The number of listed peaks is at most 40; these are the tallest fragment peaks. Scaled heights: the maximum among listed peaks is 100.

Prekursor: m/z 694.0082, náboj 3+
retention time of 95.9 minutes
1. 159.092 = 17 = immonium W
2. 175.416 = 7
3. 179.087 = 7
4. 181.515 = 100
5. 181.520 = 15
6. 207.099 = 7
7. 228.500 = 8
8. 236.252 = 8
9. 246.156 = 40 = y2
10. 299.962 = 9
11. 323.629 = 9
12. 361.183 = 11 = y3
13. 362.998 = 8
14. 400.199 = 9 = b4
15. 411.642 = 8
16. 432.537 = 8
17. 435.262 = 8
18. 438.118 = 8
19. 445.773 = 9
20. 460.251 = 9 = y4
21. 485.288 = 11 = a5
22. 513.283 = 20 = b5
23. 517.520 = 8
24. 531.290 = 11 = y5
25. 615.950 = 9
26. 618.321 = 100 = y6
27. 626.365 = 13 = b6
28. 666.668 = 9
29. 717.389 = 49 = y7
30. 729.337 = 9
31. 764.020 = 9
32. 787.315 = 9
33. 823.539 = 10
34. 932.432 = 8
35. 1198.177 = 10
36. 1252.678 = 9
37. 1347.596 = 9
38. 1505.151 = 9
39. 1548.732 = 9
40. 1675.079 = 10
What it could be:
1. GVWGLIDVMDNYVSAVDAR, 99%
Mods: none | Molecular formula: C92H142N24O29S | Precursor mass error: -3.2 ppm | Explained intensity: 45% | Bond coverage: 9 of 18 | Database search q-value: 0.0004 | From protein: Uncharacterized protein (CHLRE_12g486650v5, A0A2K3D2F4) | Taxon: Chlamydomonas reinhardtii

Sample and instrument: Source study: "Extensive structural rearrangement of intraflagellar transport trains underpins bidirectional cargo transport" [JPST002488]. The sample was sourced from Chlamydomonas reinhardtii. Conditions of this sample: strain: CC-4422 (dhc1b-3, mt+); genotype: dhc1b-3 temperature-sensitive dynein-2 heavy chain mutant; material: cilia; treatment: 34 °C for 10 hours, in situ DSSO cross-linking; medium: Tris-acetate-phosphate (TAP); extract: DSSO cross-linked peptides, size exclusion chromatography fraction; fraction: SEC C4. Digestion protease: trypsin. The instrument in this experiment was Orbitrap Eclipse.